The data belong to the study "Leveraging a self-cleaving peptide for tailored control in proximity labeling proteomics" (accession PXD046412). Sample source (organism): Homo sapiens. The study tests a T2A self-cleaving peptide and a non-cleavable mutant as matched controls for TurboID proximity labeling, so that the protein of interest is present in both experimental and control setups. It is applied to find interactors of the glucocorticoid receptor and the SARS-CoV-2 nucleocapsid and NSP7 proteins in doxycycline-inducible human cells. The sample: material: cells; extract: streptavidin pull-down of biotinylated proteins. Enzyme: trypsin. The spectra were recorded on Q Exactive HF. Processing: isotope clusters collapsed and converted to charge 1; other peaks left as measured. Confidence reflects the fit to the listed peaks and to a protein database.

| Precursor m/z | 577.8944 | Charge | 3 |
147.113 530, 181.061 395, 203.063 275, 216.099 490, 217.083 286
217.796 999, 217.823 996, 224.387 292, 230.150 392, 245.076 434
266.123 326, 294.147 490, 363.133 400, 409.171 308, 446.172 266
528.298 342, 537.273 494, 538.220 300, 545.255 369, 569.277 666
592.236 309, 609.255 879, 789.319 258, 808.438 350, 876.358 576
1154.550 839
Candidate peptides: {"SQM(+15.99)TQEASDEAEDM(+15.99)K": 0.99}
Modifications: oxidation on M3 and oxidation on M14 | Calculated monoisotopic mass: 1730.6611 Da | Precursor mass error: +0.1 ppm | Share of listed intensity explained: 43% | Protein's organism: Homo sapiens
Explained peaks: 147.113 y1, 216.099 b2, 230.150 y2-64, 294.147 y2, 363.133 b3, 409.171 y3, 446.172 b4-18, 538.220 y4, 545.255 y5-64, 592.236 b5, 609.255 y5, 876.358 y8-64